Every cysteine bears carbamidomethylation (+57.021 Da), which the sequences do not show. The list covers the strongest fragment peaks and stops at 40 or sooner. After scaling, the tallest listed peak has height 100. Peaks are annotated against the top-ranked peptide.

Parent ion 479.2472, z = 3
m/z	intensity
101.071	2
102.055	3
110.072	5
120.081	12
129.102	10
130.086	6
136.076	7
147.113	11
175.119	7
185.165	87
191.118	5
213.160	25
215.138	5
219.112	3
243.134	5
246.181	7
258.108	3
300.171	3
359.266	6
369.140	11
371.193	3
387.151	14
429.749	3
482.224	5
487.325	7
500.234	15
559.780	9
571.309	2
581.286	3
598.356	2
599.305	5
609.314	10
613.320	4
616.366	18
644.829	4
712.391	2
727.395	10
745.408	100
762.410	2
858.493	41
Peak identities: 175.119: y1 +R, 559.780: y11^2, 609.314: y12^2 +V, 644.829: y13^2 +A, 219.112: b2 +FA, 300.171: b3-H2O, 191.118: a2, 102.055: imm E, 120.081: imm F
Top candidate: FAVGTGGLGSEERR 90%
Calculated mass: 1434.7215 Da
Mass error: -1.2 ppm
Cleavages seen: 4 of 13
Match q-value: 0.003
Protein's organism: Mus musculus
Apparently also in the isolation window: VLEEQLVK (2+, m/z 479.28): 147.113: y1, 213.160: b2, 246.181: y2, 359.266: y3, 487.325: y4, 599.305: b5, 616.366: y5, 712.391: b6, 745.408: y6, 858.493: y7

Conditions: Derived from Mus musculus. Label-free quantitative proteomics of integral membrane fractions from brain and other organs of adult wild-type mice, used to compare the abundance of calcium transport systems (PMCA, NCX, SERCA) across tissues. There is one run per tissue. Experimental condition: genotype: wild type; material: intestine; extract: integral membrane fraction (carbonate-extracted); time: adult. Proteins were proteolysed with trypsin.